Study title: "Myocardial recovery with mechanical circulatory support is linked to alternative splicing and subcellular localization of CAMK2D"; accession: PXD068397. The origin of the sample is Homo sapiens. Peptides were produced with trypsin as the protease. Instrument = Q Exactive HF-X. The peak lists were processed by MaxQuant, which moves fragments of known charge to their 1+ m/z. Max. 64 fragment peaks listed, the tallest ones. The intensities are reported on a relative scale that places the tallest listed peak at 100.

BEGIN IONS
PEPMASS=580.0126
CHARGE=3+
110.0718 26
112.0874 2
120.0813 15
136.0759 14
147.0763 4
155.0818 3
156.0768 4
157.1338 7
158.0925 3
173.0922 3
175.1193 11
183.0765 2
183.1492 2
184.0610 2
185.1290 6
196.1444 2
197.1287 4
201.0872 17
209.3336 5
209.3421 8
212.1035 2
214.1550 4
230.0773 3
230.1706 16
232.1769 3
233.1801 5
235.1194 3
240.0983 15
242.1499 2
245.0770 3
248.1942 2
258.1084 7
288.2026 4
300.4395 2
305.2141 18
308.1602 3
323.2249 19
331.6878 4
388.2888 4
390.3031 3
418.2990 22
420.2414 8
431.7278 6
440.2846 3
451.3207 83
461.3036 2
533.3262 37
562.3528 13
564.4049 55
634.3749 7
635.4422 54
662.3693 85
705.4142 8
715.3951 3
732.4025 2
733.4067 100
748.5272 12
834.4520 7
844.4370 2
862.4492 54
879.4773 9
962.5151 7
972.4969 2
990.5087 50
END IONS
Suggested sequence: [+304.2071]-LDEAEQLALK[+304.2071]
P(correct): 50%
Lower-ranked matches: [+304.2071]-LDEAEQIALK[+304.2071], probability 50%
Measured neutral mass: 1737.016 Da
Assignments (first sequence): [(451.3207, "y1 +K[+304.2071]"), (564.4049, "y2 +L"), (635.4422, "y3 +A"), (748.5272, "y4 +L"), (418.2990, "b1 +[+304.2071]-L"), (533.3262, "b2 +D"), (662.3693, "b3 +E"), (733.4067, "b4 +A"), (862.4492, "b5 +E"), (990.5087, "b6 +Q"), (715.3951, "b4-H2O"), (844.4370, "b5-H2O"), (972.4969, "b6-H2O"), (390.3031, "a1"), (634.3749, "a3"), (705.4142, "a4"), (834.4520, "a5"), (962.5151, "a6"), (157.1338, "int LA-CO"), (173.0922, "int EA-CO"), (183.0765, "int EA-H2O"), (185.1290, "int LA"), (201.0872, "int EA"), (214.1550, "int QL-CO"), (240.0983, "int EQ-H2O"), (242.1499, "int QL"), (245.0770, "int DE"), (258.1084, "int EQ"), (305.2141, "whole tag")]